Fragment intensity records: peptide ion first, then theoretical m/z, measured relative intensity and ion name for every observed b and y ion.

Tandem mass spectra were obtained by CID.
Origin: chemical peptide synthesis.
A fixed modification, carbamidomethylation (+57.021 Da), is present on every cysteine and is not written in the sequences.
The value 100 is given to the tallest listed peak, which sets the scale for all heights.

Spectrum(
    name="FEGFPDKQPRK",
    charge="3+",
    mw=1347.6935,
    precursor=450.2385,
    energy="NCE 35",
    mass=[601.320,277.118,328.714,528.325,601.801,400.267,693.288,508.288,334.140,481.208,656.420,868.500,821.383,264.666,475.224,386.227,771.447,147.113,303.214,578.261,949.441,152.111,1015.568,1072.590,1046.494],
    I=[100,99,81,79,58,25,13,12,12,12,10,4,3,3,2,2,2,2,1,1,1,1,1,1,1],
    assignment=["y10++","b2","y5++","y4","b10++","y3","b6","y8++","b3","b4","y5","y7","b7","y4++","b8++","y6++","y6","y1","y2","b5","b8","y2++","y8","y9","b9"]
)

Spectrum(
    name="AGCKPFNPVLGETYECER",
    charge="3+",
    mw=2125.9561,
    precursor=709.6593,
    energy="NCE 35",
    mass=[542.784,1043.410,486.242,756.298,686.340,1156.494,578.751,593.235,857.346,436.708,832.393,971.477,635.816,775.356,571.295,767.872,464.192,986.388,676.811,628.285,912.408,429.177,417.191,1084.561,514.244,976.930,661.313,493.698,289.096,522.209,999.956,304.162,1141.582,855.893,807.367,388.181,297.121,1028.467,919.941,331.160,378.653,1255.562,733.833,872.408,1352.615,209.099],
    I=[100,80,65,57,51,45,38,37,35,35,31,30,29,25,22,21,20,18,15,14,14,11,11,11,10,9,9,7,6,6,5,5,5,4,3,3,3,3,3,2,2,2,2,2,1,1],
    assignment=["b10++","y8","b9++","y5","b13++","y9","y9++","y4","y6","b8++","b15++","b9","b12++","b7","b11++","b14++","y3","y7","y11++","y10++","b16++","y6++","b4","b10","b5","b17++","b6","y7++","b3","y8++","y16++","y2","b11","y14++","y13++","b7++","y4++","y17++","y15++","b6++","y5++","y10","y12++","b8","y11","b4++"]
)

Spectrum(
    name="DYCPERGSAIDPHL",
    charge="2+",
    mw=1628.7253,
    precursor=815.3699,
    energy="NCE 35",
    mass=[1264.526,366.214,1149.499,749.823,757.856,279.098,269.161,1191.612,965.378,965.516,676.325,481.241,1361.579,1036.415,596.309,665.224,665.362,439.128,483.193,483.262,752.394,594.325,821.325,632.767,878.346,536.181,575.253,1094.559,405.211,1351.642,809.415,1498.638],
    I=[100,35,15,13,11,4,4,2,2,2,2,2,2,1,1,1,1,1,1,1,1,1,1,1,1,1,1,1,1,1,1,1],
    assignment=["b11","y3","b10","b13++","y13++","b2","y2","y11","b8","y9","y12++","y4","b12","b9","y11++","b5","y6","b3","b8++","y9++","y7","y5","b6","b11++","b7","b4","b10++","y10","y8++","y12","y8","b13"]
)

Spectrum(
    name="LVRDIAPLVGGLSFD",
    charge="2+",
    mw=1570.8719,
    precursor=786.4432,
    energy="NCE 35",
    mass=[977.614,668.409,904.477,595.272,1204.741,597.372,878.546,975.515,646.390,694.341,719.924,1034.636,602.874,1291.773,1091.657,546.332,368.145,281.113,369.261,680.367,484.288,1203.626,538.251,765.462,489.311,481.229,1359.727,807.425,1088.599,517.821,729.901,439.777,383.235,1438.842,1458.795],
    I=[100,95,86,39,29,24,21,19,17,15,14,11,10,10,8,8,6,4,4,3,3,3,3,3,2,2,2,2,1,1,1,1,1,1,1],
    assignment=["b9","b6","y9","y6","b12","b5","b8","y10","b13++","y7","b14++","b10","b12++","b13","b11","b11++","y3","y2","b3","y13++","b4","y12","y5","b7","b9++","y4","y13","y8","y11","b10++","y14++","b8++","b7++","b14","y14"]
)